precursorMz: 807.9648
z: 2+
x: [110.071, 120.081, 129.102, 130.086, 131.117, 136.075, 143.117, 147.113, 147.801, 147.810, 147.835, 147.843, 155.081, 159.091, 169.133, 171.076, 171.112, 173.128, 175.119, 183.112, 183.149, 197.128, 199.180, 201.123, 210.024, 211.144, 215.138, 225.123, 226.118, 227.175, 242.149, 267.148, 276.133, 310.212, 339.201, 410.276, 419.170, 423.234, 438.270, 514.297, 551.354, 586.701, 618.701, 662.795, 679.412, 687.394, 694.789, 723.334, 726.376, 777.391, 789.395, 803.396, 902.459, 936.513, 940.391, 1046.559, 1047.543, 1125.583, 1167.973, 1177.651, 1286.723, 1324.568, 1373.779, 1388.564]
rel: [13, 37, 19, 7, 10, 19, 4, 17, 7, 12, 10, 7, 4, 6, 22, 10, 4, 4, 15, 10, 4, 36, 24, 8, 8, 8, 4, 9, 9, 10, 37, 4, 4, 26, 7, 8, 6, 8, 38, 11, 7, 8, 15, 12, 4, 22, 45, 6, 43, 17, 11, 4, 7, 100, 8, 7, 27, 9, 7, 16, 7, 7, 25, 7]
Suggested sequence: LQPVLQPLPS[Formyl]PGVGGK (good, 85%)
Modifications: formylation on S10; Formula: C74H123N19O21; Calculated monoisotopic mass: 1613.9141 Da; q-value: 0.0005; From protein: Collagen alpha-3(VI) chain (COL6A3, P12111); Measured neutral mass: 1613.915 Da; Residues whose order the peaks leave open: L1-Q2, P7-L8, P9-S10, P11-G15
Marked peaks: 147.113 is y1 +K | 514.297 is y6 | 726.376 is y8 +PS[Formyl] | 936.513 is y10 +PL | 1177.651 is y12 +LQ | 1373.779 is y14 +PV | 687.394 is y14^2 | 242.149 is b2 +LQ | 339.201 is b3 +P | 438.270 is b4 +V | 551.354 is b5 +L | 679.412 is b6 +Q | 129.102 is y1-H2O | 130.086 is y1-NH3 | 1046.559 is y11-H2O | 1047.543 is y11-NH3 | 225.123 is b2-NH3 | 410.276 is a4 | 155.081 is PG internal | 169.133 is PV-CO internal | 183.149 is PL-CO internal | 197.128 is PV internal | 211.144 is PL internal | 226.118 is QP internal | 310.212 is PVL internal

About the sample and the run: Sample organism: Homo sapiens. For digestion, trypsin was used. Instrument for these spectra: Orbitrap Fusion Lumos.